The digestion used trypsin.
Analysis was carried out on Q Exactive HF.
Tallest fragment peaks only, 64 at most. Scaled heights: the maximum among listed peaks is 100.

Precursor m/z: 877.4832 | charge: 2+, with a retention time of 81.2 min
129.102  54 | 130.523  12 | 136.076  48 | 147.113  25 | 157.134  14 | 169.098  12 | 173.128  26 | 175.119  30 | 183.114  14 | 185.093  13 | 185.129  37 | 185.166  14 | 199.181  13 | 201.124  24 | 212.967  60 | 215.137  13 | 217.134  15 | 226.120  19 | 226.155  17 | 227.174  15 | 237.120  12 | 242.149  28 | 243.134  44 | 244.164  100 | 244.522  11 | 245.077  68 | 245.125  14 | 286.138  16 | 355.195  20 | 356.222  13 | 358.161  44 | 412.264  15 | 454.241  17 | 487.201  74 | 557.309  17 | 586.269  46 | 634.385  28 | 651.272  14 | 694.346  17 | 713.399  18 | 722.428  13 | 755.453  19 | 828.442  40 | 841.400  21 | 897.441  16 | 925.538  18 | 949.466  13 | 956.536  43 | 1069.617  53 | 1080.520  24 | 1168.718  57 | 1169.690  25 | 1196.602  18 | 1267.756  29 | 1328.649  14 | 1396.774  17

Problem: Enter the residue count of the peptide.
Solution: 15 residues long.

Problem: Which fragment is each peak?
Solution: {"129.102": "y1-H2O", "147.113": "y1", "226.155": "y2-H2O", "244.164": "y2", "245.077": "b2", "355.195": "y3-H2O", "358.161": "b3", "487.201": "b4", "586.269": "b5", "634.385": "y11²⁺", "755.453": "y13²⁺", "828.442": "y7", "956.536": "y8", "1069.617": "y9", "1267.756": "y11"}

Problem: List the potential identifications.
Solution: DELEVVLKDVLQEPK (99%)

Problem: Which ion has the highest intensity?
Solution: m/z 244.164 represents y2, namely the last 2 residues (PK), charge 1+.

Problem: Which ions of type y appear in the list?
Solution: y1, y2, y7, y8, y9, y11 and y13.

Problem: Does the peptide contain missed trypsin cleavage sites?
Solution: n = 1; after K8.